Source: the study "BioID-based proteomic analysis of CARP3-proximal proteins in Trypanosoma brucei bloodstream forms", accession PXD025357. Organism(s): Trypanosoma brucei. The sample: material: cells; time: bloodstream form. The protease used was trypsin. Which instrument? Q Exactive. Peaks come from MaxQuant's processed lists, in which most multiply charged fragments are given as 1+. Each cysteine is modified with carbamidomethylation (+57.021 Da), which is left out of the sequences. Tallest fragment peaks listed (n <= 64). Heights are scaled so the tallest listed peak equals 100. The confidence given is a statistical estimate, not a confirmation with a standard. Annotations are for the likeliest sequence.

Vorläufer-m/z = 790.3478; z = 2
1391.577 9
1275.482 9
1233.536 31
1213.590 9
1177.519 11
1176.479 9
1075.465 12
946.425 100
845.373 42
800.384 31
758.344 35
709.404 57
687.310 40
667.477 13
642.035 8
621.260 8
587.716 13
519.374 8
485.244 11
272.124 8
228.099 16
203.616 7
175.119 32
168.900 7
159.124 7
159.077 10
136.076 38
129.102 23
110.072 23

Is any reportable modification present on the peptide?
No, there is none to report.

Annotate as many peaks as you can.
175.12 y1 +R | 485.24 y3 +YF | 687.31 y5 +SD | 758.34 y6 +A | 845.37 y7 +S | 946.43 y8 +T | 1075.47 y9 +E | 1233.54 y11 +GT | 228.10 b3-H2O | 159.08 internal-GT | 136.08 immonium Y

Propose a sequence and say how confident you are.
- TSGTGTETSASDYFR | 0.99

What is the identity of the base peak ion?
The m/z 946.425 peak is y8, meaning the last 8 residues (TSASDYFR), charge 1+.

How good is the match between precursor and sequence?
Theoretical m/z = 790.3472, thus error = +0.8 ppm.

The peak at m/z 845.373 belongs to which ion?
The peak at m/z 845.373 comes from y7, that is, the last 7 residues (SASDYFR), charge 1+.